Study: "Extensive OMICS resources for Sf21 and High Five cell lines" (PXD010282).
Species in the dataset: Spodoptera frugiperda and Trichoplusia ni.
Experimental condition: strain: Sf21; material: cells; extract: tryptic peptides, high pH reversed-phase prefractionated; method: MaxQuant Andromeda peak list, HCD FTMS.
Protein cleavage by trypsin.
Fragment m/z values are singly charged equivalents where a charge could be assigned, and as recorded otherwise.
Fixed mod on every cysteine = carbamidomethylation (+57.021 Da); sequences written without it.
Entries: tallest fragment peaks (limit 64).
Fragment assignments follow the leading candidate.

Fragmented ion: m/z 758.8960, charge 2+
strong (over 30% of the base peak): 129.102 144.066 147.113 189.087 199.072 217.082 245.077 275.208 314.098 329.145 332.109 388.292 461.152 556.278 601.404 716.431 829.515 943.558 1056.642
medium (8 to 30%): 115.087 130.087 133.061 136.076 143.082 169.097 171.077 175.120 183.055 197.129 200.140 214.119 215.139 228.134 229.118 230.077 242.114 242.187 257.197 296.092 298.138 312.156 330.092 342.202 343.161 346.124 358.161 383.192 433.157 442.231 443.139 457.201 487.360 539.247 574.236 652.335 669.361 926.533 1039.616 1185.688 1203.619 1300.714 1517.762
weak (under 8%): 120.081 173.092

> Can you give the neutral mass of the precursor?
(m/z − 1.00728) × 2 = 1515.777 Da.

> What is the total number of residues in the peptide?
Residues: 13.

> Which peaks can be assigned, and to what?
129.10 = y1-H2O, 130.09 = y1-NH3, 147.11 = y1, 189.09 = a2, 199.07 = b2-H2O, 200.14 = int LN-CO, 214.12 = int NV, 217.08 = b2, 228.13 = int LN, 229.12 = int ID, 230.08 = int DN, 242.19 = int IK, 245.08 = int DE, 257.20 = y2-H2O, 275.21 = y2, 314.10 = b3-H2O, 329.15 = int DNV, 332.11 = b3, 343.16 = int NID, 346.12 = int TDE, 358.16 = int DEL, 388.29 = y3, 433.16 = a4, 442.23 = int IDNV, 443.14 = b4-H2O, 457.20 = int NIDN, 461.15 = b4, 487.36 = y4, 574.24 = b5, 601.40 = y5, 716.43 = y6, 829.52 = y7, 926.53 = y8-NH3, 943.56 = y8, 1039.62 = y9-NH3, 1056.64 = y9, 1185.69 = y10, 1300.71 = y11

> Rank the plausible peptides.
DTDELNIDNVIKK, 99%

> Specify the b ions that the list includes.
b2, b3, b4 and b5.

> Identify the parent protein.
Serine/threonine-protein phosphatase (LOC118274918, A0A9R0DCY4, Spodoptera frugiperda), residues 5 to 17 (not unique: other genes encoding it, 3).